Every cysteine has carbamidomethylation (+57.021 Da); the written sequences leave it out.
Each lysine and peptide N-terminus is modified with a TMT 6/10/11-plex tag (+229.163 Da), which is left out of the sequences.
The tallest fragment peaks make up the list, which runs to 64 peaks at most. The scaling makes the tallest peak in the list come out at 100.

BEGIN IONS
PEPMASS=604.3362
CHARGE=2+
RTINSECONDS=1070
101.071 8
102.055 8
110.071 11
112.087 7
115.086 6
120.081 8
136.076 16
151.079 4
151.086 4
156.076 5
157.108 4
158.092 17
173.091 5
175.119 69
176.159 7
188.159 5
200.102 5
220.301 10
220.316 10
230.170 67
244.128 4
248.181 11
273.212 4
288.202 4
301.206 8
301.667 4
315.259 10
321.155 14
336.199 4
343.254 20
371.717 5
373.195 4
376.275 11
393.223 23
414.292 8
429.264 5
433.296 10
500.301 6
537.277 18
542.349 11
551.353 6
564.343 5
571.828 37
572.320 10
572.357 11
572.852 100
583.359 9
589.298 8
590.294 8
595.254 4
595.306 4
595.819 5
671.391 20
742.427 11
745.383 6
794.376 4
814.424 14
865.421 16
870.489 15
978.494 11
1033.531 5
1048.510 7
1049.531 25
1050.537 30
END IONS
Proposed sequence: LAQEAQYR
Assignment confidence: 99%
Also possible: n/a
Modified residues: only the fixed ones; Molecular formula: C50[13C]4H87N14[15N]O16; Intensity explained: 42%; Measured neutral mass: 1206.658 Da
Ions assigned:
- 175.119: y1
- 537.277: y4
- 794.376: y6
- 865.421: y7
- 343.254: b1
- 414.292: b2
- 542.349: b3
- 671.391: b4
- 742.427: b5
- 870.489: b6
- 157.108: y1-H2O
- 158.092: y1-NH3
- 321.155: y2-NH3
- 315.259: a1
- 595.819: parent-NH3²⁺
- 101.071: Imm-Q
- 102.055: Imm-E
- 112.087: Imm-R-NH3
- 136.076: Imm-Y
- 230.170: whole tag

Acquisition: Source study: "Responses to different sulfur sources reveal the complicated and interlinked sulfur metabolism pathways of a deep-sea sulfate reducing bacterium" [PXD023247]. The sample was obtained from Oceanidesulfovibrio marinus. Sample conditions: run type: fraction series; strain: CS1; material: cells. The peptides come from proteins digested with trypsin. MS instrument: Q Exactive Plus | fragmentation: HCD.